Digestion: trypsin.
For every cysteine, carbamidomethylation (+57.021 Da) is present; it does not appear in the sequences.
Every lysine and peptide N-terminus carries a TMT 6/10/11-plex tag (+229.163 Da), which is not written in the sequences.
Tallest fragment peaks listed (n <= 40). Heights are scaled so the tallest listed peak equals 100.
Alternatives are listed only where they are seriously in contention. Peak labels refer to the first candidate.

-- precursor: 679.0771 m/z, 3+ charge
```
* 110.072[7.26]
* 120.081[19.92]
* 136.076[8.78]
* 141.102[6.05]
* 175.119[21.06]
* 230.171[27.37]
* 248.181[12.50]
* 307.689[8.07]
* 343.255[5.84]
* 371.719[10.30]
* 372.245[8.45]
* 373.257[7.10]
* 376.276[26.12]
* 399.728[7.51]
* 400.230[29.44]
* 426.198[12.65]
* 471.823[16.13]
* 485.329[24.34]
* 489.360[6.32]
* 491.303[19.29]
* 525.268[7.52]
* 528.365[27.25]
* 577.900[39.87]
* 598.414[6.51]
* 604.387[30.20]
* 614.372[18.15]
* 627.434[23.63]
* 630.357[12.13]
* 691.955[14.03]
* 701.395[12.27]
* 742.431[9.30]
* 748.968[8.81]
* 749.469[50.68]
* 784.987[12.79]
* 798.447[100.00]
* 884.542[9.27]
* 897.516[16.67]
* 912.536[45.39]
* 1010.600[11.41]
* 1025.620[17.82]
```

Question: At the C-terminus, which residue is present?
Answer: Arginine, i.e. R.

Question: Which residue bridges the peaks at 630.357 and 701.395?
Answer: The gap is 71.038, which matches alanine (A), residue mass 71.037.

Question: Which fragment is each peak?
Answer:
y1: 175.119
y3: 373.257
y6: 630.357
y7: 701.395
y8: 798.447
y8^2+: 399.728
y9: 897.516
y10: 1010.600
b2: 372.245
b3: 485.329
b4: 614.372
b5: 742.431
b7: 912.536
b8: 1025.620
a7: 884.542
int. PAGAE: 426.198
int. PAGAEV: 525.268
whole tag: 230.171

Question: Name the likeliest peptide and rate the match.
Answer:
#1 AAIEQGLLLVPAGAEVVR (almost certain)